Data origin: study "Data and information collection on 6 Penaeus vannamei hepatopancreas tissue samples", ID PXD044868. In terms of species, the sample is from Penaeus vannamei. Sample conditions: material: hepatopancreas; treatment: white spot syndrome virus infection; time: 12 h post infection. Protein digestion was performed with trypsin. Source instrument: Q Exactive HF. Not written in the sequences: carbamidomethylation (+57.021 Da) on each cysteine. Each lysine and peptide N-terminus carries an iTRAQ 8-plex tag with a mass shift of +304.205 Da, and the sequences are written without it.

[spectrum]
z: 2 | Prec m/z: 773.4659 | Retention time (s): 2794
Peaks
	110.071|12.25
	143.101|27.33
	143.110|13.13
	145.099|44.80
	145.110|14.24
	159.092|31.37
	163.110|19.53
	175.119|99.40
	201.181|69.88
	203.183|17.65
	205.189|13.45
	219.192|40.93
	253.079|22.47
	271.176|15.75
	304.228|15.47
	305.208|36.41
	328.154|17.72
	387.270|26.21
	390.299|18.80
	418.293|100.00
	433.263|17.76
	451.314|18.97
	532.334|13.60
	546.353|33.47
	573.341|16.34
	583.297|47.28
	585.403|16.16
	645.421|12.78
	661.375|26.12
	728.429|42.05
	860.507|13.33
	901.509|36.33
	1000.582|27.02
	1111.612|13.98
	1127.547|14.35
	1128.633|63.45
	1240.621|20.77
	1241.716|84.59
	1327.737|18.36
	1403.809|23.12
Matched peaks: 175.119 [y1 +R] | 387.270 [y3 +VL] | 901.509 [y8] | 1000.582 [y9 +V] | 1128.633 [y10 +Q] | 418.293 [b1 +I] | 546.353 [b2 +Q] | 645.421 [b3 +V] | 860.507 [b5 +SQ] | 271.176 [y2-NH3] | 1111.612 [y10-NH3] | 390.299 [a1]
Best match: IQVSQIGEVLR - firm, 99%
Modifications: only the fixed ones
Bonds covered: 6 of 10
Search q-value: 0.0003
Protein: Myosin essential light chain (C7M84_001377, A0A3R7N886)
Residues: 25-35
Neutral mass: 1544.917 Da
Stretches of unproven order: S4-Q5, I6-E8, V9-L10